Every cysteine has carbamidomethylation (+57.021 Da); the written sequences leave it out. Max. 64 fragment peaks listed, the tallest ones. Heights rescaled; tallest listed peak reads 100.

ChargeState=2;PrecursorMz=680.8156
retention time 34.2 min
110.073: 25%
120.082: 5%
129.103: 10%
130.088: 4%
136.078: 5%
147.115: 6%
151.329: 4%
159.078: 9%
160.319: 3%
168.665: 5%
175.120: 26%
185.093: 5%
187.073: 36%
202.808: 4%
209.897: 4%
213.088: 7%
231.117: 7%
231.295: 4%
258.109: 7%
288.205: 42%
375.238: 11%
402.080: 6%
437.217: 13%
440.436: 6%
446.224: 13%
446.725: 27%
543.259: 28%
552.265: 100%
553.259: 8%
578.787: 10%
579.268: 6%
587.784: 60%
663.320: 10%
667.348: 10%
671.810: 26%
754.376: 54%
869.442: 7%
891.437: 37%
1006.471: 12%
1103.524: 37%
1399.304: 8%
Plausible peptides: {"GEAPDHSYESLR": "99%"}
Chemical formula: C57H85N17O22 | Matched intensity: 80% | Backbone bonds with an ion: 9 of 11 | Species: Homo sapiens
Assignments:
- 110.073: imm H
- 136.078: imm Y
- 159.078: a2
- 175.120: y1
- 185.093: int PD-28
- 187.073: b2
- 213.088: int PD
- 258.109: b3
- 288.205: y2
- 375.238: y3
- 437.217: y7-18^2+
- 446.224: y7^2+
- 543.259: y9-18^2+
- 552.265: y9^2+
- 579.268: y10-17^2+
- 587.784: y10^2+
- 667.348: y5
- 671.810: prec-18^2+
- 754.376: y6
- 891.437: y7
- 1006.471: y8
- 1103.524: y9

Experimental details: Sample source (organism): Homo sapiens. The fragmentation method was HCD.